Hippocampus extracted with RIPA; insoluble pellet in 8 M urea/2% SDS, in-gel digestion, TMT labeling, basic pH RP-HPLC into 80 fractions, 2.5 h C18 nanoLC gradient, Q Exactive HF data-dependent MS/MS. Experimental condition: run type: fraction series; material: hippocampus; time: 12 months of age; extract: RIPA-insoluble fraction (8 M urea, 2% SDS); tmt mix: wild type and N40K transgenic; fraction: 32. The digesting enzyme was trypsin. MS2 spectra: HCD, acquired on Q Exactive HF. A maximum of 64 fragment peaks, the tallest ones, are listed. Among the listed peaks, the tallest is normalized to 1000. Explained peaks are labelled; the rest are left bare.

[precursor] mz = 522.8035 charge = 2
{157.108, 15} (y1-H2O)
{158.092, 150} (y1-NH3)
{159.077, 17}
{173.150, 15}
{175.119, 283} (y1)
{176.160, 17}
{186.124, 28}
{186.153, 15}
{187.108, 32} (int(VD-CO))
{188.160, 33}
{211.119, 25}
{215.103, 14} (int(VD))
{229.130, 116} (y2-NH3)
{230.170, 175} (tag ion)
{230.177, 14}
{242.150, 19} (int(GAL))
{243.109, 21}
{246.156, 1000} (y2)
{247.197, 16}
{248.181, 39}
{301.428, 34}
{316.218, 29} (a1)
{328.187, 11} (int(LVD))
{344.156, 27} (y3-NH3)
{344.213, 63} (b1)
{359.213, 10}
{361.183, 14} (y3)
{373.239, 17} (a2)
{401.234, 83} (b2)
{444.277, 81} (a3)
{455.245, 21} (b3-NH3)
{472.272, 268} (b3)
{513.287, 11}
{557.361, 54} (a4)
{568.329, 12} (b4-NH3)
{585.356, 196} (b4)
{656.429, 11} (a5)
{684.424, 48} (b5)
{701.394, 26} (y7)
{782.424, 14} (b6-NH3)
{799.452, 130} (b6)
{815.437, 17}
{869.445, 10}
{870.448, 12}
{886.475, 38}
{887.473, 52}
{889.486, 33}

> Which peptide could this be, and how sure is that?
[TMT6plex]-NGALVDAR - near certain

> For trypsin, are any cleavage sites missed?
No site was missed.

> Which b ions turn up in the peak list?
b1, b2, b3, b4, b5 and b6.